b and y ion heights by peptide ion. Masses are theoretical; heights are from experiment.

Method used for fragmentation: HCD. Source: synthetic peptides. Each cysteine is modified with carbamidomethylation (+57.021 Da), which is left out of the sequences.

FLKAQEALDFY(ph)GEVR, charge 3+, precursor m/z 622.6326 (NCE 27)
175.119;9 (y1) / 261.160;11 (b2) /
274.187;11 (y2) / 359.200;11 (b6 2+) /
394.719;27 (b7 2+) / 403.230;3 (y3) /
425.678;43 (y6 2+) / 460.251;40 (y4) /
483.192;43 (y7 2+) / 508.774;14 (b9 2+) /
539.734;18 (y8 2+) / 588.350;4 (b5) /
703.281;61 (y5) / 717.393;15 (b6) /
788.430;59 (b7) / 803.369;14 (y13 2+) /
850.349;50 (y6) / 859.911;6 (y14 2+) /
901.514;23 (b8) / 965.376;100 (y7) /
1016.541;29 (b9) / 1078.460;15 (y8) /
1149.498;3 (y9)

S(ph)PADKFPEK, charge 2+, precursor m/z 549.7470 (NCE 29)
147.113;34 (y1) / 265.058;5 (b2) /
276.155;9 (y2) / 336.096;5 (b3) /
373.208;47 (y3) / 417.721;20 (y7 2+) /
451.122;3 (b4) / 466.248;100 (y8 2+) /
520.277;22 (y4) / 648.372;18 (y5) /
726.286;4 (b6) / 763.398;87 (y6) /
834.436;28 (y7) / 931.488;4 (y8) /
952.381;4 (b8)

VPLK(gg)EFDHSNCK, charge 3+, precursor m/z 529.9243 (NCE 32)
147.113;11 (y1) / 197.128;13 (b2) /
307.143;17 (y2) / 323.142;24 (y5 2+) /
380.656;2 (y6 2+) / 421.186;13 (y3) /
454.190;7 (y7 2+) / 508.218;43 (y4) /
518.711;7 (y8 2+) / 639.780;70 (y9 2+) /
645.277;30 (y5) / 696.322;70 (y10 2+) /
744.849;100 (y11 2+) / 760.304;11 (y6) /
907.373;15 (y7) / 1036.415;24 (y8) /
1278.553;9 (y9)

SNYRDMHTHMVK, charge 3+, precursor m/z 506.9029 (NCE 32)
147.113;64 (y1) / 202.082;7 (b2) /
246.181;20 (y2) / 257.644;3 (y4 2+) /
308.168;6 (y5 2+) / 318.640;2 (b5 2+) /
376.697;14 (y6 2+) / 377.222;16 (y3) /
442.217;29 (y7 2+) / 452.690;14 (b7 2+) /
499.731;2 (y8 2+) / 503.214;14 (b8 2+) /
514.281;16 (y4) / 521.247;4 (b4) /
571.743;100 (b9 2+) / 577.781;3 (y9 2+) /
615.328;32 (y5) / 636.274;89 (b5) /
637.264;73 (b10 2+) / 659.313;15 (y10 2+) /
686.798;23 (b11 2+) / 716.335;7 (y11 2+) /
752.387;9 (y6) / 767.314;29 (b6) /
883.428;1 (y7) / 904.373;18 (b7) /
998.455;1 (y8) / 1005.421;17 (b8)

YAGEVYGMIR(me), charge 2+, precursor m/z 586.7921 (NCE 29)
189.135;19 (y1) / 235.108;34 (b2) /
292.129;12 (b3) / 302.219;6 (y2) /
421.172;14 (b4) / 433.259;2 (y3) /
490.281;33 (y4) / 520.240;4 (b5) /
653.344;79 (y5) / 752.412;53 (y6) /
881.455;12 (y7) / 938.476;100 (y8) /
1009.514;28 (y9)

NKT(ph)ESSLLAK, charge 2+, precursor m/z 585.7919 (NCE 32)
147.113;80 (y1) / 218.150;75 (y2) /
243.145;100 (b2) / 331.234;29 (y3) /
528.770;46 (y9 2+) / 531.350;20 (y5) /
618.382;31 (y6) / 747.425;65 (y7) /
840.350;18 (b7) / 928.439;23 (y8) /
1024.471;11 (b9)

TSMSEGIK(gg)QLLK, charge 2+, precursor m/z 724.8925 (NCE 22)
147.113;43 (y1) / 189.087;13 (b2) /
260.197;28 (y2) / 373.281;11 (y3) /
407.159;20 (b4) / 501.340;32 (y4) /
536.202;20 (b5) / 565.332;34 (y9 2+) /
593.224;7 (b6) / 630.853;100 (y10 2+) /
651.840;14 (b11 2+) / 674.369;26 (y11 2+) /
706.308;28 (b7) / 743.477;76 (y5) /
856.561;15 (y6) / 913.583;80 (y7) /
948.445;24 (b8) / 1042.625;37 (y8) /
1129.658;54 (y9) / 1189.588;22 (b10) /
1260.698;15 (y10) / 1302.672;46 (b11)

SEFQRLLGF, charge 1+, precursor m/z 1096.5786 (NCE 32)
166.086;8 (y1) / 217.082;28 (b2) /
364.150;24 (b3) / 492.209;16 (b4) /
605.377;16 (y5) / 648.310;84 (b5) /
733.436;28 (y6) / 761.394;22 (b6) /
874.478;20 (b7) / 880.504;100 (y7) /
931.500;22 (b8) / 1009.547;6 (y8)

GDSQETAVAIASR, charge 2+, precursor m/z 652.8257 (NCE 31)
173.056;10 (b2) / 175.119;21 (y1) /
260.088;8 (b3) / 262.151;13 (y2) /
333.188;57 (y3) / 388.146;5 (b4) /
446.272;28 (y4) / 517.189;9 (b5) /
517.309;78 (y5) / 616.378;68 (y6) /
618.237;3 (b6) / 687.415;65 (y7) /
689.274;5 (b7) / 788.462;100 (y8) /
917.505;59 (y9) / 1045.564;4 (y10)